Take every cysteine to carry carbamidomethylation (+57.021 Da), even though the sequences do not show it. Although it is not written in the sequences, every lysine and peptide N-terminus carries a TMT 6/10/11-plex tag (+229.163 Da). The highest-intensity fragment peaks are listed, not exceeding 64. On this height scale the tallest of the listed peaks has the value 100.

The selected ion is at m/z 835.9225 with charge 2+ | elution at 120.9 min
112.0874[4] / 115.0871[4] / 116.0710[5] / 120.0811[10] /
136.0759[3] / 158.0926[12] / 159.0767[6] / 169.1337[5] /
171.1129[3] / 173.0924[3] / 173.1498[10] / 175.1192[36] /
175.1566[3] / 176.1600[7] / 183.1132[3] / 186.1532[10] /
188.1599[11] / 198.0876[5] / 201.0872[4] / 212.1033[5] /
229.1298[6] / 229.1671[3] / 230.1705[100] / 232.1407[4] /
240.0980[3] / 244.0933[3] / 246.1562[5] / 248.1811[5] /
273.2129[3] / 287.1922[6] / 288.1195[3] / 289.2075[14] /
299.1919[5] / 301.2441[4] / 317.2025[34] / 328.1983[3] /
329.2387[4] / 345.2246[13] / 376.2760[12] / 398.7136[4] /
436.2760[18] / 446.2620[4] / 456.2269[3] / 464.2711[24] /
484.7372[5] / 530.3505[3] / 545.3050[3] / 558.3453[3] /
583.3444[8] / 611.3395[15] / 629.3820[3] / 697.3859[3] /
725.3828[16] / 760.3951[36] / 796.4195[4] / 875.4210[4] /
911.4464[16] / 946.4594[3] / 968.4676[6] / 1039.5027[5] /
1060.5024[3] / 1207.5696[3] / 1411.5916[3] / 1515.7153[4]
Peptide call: SFFNADGASAEVAR, probability 99%
Modified residues: only the fixed ones; Elemental formula: C70[13C]4H112N19[15N]O24; Calculated mass: 1669.8263 Da; Precursor mass error: +2.5 ppm; Backbone bonds with an ion: 12 of 13; Measured neutral mass: 1669.830 Da; Order not shown by the fragments: A10-E11
What each peak is:
112.0874[4] = imm. R-NH3 / 115.0871[4] = ? / 116.0710[5] = ? / 120.0811[10] = imm. F /
136.0759[3] = ? / 158.0926[12] = y1-NH3 / 159.0767[6] = int(AS) / 169.1337[5] = ? /
171.1129[3] = int(VA) / 173.0924[3] = int(AE-CO) / 173.1498[10] = ? / 175.1192[36] = y1 /
175.1566[3] = ? / 176.1600[7] = ? / 183.1132[3] = ? / 186.1532[10] = ? /
188.1599[11] = ? / 198.0876[5] = ? / 201.0872[4] = int(AE) / 212.1033[5] = ? /
229.1298[6] = y2-NH3 / 229.1671[3] = ? / 230.1705[100] = tag ion / 232.1407[4] = ? /
240.0980[3] = ? / 244.0933[3] = int(ADG) / 246.1562[5] = y2 / 248.1811[5] = ? /
273.2129[3] = ? / 287.1922[6] = ? / 288.1195[3] = int(SAE) / 289.2075[14] = a1 /
299.1919[5] = ? / 301.2441[4] = ? / 317.2025[34] = b1 / 328.1983[3] = y3-NH3 /
329.2387[4] = ? / 345.2246[13] = y3 / 376.2760[12] = ? / 398.7136[4] = ? /
436.2760[18] = a2 / 446.2620[4] = b2-H2O / 456.2269[3] = ? / 464.2711[24] = b2 /
484.7372[5] = ? / 530.3505[3] = ? / 545.3050[3] = y5 / 558.3453[3] = ? /
583.3444[8] = a3 / 611.3395[15] = b3 / 629.3820[3] = ? / 697.3859[3] = a4 /
725.3828[16] = b4 / 760.3951[36] = y8 / 796.4195[4] = b5 / 875.4210[4] = y9 /
911.4464[16] = b6 / 946.4594[3] = y10 / 968.4676[6] = b7 / 1039.5027[5] = b8 /
1060.5024[3] = y11 / 1207.5696[3] = y12 / 1411.5916[3] = ? / 1515.7153[4] = ?

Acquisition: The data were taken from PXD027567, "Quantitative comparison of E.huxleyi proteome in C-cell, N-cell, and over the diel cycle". Sample: Emiliania huxleyi. Proteins were proteolysed with trypsin. The instrument was Q Exactive HF, and the fragmentation method was HCD.